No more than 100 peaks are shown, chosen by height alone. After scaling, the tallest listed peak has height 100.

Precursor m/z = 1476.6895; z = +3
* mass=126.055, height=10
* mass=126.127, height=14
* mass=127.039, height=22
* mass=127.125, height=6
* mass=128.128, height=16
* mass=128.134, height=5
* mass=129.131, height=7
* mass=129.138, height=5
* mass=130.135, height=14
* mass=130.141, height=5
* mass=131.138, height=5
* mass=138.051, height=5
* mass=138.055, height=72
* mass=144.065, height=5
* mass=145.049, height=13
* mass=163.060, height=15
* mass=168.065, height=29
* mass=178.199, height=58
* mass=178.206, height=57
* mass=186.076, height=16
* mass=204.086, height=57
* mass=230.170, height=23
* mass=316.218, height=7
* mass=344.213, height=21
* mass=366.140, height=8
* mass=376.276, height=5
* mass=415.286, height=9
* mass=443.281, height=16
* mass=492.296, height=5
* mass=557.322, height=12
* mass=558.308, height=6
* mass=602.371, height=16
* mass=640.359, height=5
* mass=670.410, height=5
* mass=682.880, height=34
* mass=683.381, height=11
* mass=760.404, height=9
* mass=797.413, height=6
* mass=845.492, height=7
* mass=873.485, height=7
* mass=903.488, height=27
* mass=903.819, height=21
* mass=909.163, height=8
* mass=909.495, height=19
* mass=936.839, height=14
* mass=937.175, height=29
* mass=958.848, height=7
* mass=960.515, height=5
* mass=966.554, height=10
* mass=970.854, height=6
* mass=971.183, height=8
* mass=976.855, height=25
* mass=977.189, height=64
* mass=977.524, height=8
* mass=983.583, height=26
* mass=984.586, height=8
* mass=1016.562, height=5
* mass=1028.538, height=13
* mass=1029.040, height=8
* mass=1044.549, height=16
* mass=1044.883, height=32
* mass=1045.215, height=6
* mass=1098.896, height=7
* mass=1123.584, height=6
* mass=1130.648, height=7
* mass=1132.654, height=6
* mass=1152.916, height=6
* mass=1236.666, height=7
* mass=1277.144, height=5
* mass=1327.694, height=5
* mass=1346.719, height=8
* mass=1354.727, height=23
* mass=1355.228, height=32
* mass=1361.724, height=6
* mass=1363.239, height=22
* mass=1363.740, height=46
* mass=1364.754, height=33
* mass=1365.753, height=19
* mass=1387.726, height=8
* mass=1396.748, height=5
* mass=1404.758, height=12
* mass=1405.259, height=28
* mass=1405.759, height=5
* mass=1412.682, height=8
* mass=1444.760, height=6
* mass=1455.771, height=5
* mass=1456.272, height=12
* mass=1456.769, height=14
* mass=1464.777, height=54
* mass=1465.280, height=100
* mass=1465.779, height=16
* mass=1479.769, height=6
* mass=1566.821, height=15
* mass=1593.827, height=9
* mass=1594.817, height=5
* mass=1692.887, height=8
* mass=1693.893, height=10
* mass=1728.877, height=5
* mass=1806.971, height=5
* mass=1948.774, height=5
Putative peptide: (tmt)-NVNISYIVNDSFFPQRPEK(tmt) with an N-glycan of composition HexNAc2Hex8 (+1702.581 Da) (unlocalised)
ID confidence: 0.90
Competing matches: none
Measured neutral mass: 4427.047 Da
Peaks accounted for: 126.127 [reporter]; 127.125 [reporter]; 128.128 [reporter]; 128.134 [reporter]; 129.131 [reporter]; 129.138 [reporter]; 130.135 [reporter]; 130.141 [reporter]; 131.138 [reporter]; 138.055 [HexNAc fragment oxonium]; 144.065 [HexNAc fragment oxonium]; 168.065 [HexNAc-2H2O oxonium]; 186.076 [HexNAc-H2O oxonium]; 204.086 [HexNAc oxonium]; 230.170 [whole tag]; 316.218 [a(1)]; 344.213 [b(1)]; 366.140 [HexHexNAc oxonium]; 376.276 [y(1)]; 415.286 [a(2)]; 443.281 [b(2)]; 492.296 [y(6) 2+]; 557.322 [b(3)]; 602.371 [y(3)]; 670.410 [b(4)]; 682.880 [y(9) 2+]; 683.381 [y(9) 2+ isotope]; 797.413 [y(11) 2+]; 903.488 [y(13) 2+]; 909.163 [Y0 3+]; 909.495 [Y0 3+ isotope]; 966.554 [y(6)-NH3]; 976.855 [Y1 3+]; 977.189 [Y1 3+ isotope]; 977.524 [Y1 3+ 2nd isotope]; 983.583 [y(6)]; 984.586 [y(6) isotope]; 1016.562 [b(7)-NH3]; 1028.538 [y(15) 2+]; 1029.040 [y(15) 2+ isotope]; 1044.549 [Y2 3+]; 1044.883 [Y2 3+ isotope]; 1045.215 [Y2 3+ 2nd isotope]; 1130.648 [y(7)]; 1132.654 [b(8)]; 1361.724 [b(10)]; 1363.239 [Y0 2+]; 1363.740 [Y0 2+ isotope]; 1464.777 [Y1 2+]; 1465.280 [Y1 2+ isotope]; 1465.779 [Y1 2+ 2nd isotope]; 1479.769 [y(10)]; 1593.827 [y(11)]; 1692.887 [y(12)]; 1693.893 [y(12) isotope]

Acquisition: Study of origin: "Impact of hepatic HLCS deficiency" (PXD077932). The analysed material came from Mus musculus. Digestion: trypsin. Instrument used: Orbitrap Fusion Lumos. Fragmentation used: HCD.